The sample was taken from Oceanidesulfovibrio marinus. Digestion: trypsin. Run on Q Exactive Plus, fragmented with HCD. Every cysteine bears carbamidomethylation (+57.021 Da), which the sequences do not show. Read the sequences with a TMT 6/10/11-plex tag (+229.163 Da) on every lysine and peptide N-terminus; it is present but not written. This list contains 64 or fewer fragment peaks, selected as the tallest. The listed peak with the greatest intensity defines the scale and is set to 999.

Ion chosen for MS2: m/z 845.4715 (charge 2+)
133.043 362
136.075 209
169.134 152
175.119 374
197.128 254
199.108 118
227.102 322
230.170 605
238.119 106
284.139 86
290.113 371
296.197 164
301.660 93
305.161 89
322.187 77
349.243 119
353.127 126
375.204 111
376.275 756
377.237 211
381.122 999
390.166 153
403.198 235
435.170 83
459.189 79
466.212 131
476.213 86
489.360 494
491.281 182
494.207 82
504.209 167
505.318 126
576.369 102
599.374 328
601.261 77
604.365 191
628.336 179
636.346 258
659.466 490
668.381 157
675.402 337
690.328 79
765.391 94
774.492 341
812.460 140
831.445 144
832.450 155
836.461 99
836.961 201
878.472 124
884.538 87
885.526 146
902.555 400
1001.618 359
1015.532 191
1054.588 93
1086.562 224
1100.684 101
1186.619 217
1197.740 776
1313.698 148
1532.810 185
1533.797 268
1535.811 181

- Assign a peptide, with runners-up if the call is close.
  FNLAHIESGGIFR
Assignment confidence: 0.99

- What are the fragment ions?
  * 175.12 = y1
* 230.17 = cleaved tag
* 305.16 = y2-NH3
* 322.19 = y2
* 349.24 = a1
* 375.20 = internal GGIF
* 377.24 = b1
* 491.28 = b2
* 576.37 = a3
* 604.37 = b3
* 628.34 = b10 2+
* 636.35 = y6
* 675.40 = b4
* 765.39 = y7
* 812.46 = b5
* 836.46 = p-H2O 2+
* 836.96 = p-NH3 2+
* 878.47 = y8
* 1015.53 = y9
* 1054.59 = b7
* 1086.56 = y10
* 1313.70 = y12

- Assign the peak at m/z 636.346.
  The peak at m/z 636.346 is assigned to y6, which represents the last 6 residues (SGGIFR), charge 1+.

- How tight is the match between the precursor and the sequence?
  Calc. m/z 845.4673, error +4.9 ppm.

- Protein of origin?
  Adenylate kinase (adk, A0A6P1ZIH6), residues 24 to 36.